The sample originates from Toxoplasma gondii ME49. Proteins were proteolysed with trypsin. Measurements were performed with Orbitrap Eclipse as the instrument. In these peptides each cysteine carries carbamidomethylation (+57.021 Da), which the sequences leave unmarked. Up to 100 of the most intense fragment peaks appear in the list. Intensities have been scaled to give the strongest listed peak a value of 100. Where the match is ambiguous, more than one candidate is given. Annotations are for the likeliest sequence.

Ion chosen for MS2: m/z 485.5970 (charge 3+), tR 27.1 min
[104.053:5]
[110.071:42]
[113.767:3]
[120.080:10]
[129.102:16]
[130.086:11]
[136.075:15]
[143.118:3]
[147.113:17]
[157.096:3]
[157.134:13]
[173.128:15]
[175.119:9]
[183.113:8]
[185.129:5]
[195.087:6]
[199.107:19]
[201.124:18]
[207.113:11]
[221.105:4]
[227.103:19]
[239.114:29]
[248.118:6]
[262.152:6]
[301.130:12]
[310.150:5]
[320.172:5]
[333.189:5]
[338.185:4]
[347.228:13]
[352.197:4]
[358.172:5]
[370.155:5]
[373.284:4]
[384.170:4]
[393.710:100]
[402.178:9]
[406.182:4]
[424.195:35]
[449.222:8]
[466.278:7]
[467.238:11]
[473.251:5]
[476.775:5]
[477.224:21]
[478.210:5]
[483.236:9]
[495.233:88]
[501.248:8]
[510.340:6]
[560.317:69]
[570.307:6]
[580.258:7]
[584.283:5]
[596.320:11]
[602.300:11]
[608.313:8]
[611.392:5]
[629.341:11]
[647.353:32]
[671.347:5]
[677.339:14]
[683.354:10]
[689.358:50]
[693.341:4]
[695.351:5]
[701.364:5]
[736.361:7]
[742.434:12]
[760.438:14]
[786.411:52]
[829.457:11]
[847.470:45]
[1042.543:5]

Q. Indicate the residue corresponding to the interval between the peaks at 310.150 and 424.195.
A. Between the peaks lies a gap of 114.045, matching asparagine (N), for which the residue mass is 114.043.

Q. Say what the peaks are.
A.
110.071 immonium H
129.102 y(1)-H2O
130.086 y(1)-NH3
136.075 immonium Y
147.113 y(1)
173.128 int(LS-CO)
183.113 int(LS-H2O)
201.124 int(LS)
221.105 b(2)-H2O
239.114 b(2)
248.118 b(5)^2+
301.130 int(YH)
310.150 b(3)
320.172 int(HTV-H2O)
338.185 int(HTV)
347.228 y(3)
358.172 int(TANA)
384.170 int(YHT-H2O)
402.178 int(YHT)
406.182 b(4)-H2O
424.195 b(4)
466.278 y(4)-H2O
467.238 a(5)
477.224 b(5)-H2O
478.210 b(5)-NH3
495.233 b(5)
501.248 int(SIYH)
608.313 b(6)
629.341 y(5)-H2O
647.353 y(5)
677.339 b(7)-H2O
695.351 b(7)
742.434 y(6)-H2O
760.438 y(6)
829.457 y(7)-H2O
847.470 y(7)

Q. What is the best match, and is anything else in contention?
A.
#1 HTANALSIYHTVK, 99%
Probable second peptide in the scan: ALPEGGIASR, charge 2, m/z 485.77; its peaks: y(1) 175.119, b(2) 185.129, y(2) 262.152, y(3) 333.189, y(6) 560.317, y(7) 689.358, y(8) 786.411